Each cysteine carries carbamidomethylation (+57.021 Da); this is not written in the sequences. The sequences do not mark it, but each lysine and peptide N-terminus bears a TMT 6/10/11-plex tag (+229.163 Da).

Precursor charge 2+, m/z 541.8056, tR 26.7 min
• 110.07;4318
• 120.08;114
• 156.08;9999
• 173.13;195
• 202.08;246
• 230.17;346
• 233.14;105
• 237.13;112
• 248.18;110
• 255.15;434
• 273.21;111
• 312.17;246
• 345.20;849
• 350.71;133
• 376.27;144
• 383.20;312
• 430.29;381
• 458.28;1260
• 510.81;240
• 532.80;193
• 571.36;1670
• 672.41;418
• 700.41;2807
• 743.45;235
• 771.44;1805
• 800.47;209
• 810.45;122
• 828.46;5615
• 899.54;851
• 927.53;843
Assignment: DLLEAGVH
Confidence: 0.99
Calculated mass: 1081.5971 Da
Mass error: -0.4 ppm
Share of listed intensity explained: 96%
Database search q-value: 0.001
Measured neutral mass: 1081.597 Da
Order not fixed by the main ion series: none
Peak labels: [(156.08, "y_1"), (828.46, "b_6"), (110.07, "Imm-H"), (700.41, "b_4"), (771.44, "b_5"), (571.36, "b_3"), (458.28, "b_2"), (899.54, "a_7"), (345.20, "b_1"), (927.53, "b_7"), (255.15, "y_2"), (672.41, "a_4"), (430.29, "a_2"), (230.17, "cleaved tag"), (383.20, "y_4"), (312.17, "y_3"), (743.45, "a_5"), (800.47, "a_6"), (532.80, "parent-H2O++"), (810.45, "b_6-H2O"), (237.13, "y_2-H2O")]

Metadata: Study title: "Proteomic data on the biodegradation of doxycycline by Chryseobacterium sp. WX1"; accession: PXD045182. Sample: Chryseobacterium sp. P567. Cells lysed in 8 M urea/1% SDS with sonication, BCA quantified, reduced, alkylated, digested; peptides TMT-labelled, pooled, fractionated by high-pH C18 UPLC; fractions analysed on Orbitrap Exploris 480. Recorded for this sample: strain: WX1; material: cells; time: 24 h; medium: doxycycline degradation medium. For digestion, trypsin was used. Data were collected with HCD fragmentation on Orbitrap Exploris 480.